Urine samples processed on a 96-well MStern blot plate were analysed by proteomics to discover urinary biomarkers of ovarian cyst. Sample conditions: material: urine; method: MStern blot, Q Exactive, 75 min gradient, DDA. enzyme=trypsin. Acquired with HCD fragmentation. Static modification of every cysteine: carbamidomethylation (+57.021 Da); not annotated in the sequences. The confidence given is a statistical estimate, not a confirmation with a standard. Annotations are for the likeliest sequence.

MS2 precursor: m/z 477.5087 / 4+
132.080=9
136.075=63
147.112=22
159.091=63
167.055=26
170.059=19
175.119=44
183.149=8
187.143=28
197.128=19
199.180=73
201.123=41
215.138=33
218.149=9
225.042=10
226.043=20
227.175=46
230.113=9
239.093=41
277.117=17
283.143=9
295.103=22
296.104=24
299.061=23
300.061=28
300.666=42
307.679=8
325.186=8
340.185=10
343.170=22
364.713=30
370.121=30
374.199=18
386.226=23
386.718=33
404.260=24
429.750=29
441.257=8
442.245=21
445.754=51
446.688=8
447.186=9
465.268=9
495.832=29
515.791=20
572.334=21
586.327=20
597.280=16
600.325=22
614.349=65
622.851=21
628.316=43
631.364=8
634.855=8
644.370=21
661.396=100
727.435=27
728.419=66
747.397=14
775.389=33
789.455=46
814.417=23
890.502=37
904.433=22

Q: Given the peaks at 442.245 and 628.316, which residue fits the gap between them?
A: Observed difference: 186.071. Matching residue: tryptophan (W). Residue mass: 186.079.

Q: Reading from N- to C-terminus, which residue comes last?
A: R = arginine.

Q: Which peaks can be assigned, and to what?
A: y1 175.119, y3 404.260, y6 661.396, y7 789.455, y8 890.502, y8(2+) 445.754, b3 343.170, b4 442.245, b5 628.316, b6 775.389, b7 904.433, y6-17 644.370, y7-18(2+) 386.226, y7-17(2+) 386.718, a5 600.325, immonium W 159.091

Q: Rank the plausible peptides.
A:
  GERVWFELTQGSITKR	confident

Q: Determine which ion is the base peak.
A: The ion at m/z 661.396 is y6, corresponding to the last 6 residues (GSITKR), charge 1+.

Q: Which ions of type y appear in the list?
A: y1, y3, y6, y7 and y8.

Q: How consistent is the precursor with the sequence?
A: The computed m/z is 477.5088; the error is therefore -0.2 ppm.

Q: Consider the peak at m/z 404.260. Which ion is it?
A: m/z 404.260 is assigned as y3, that is, the last 3 residues (TKR), charge 1+.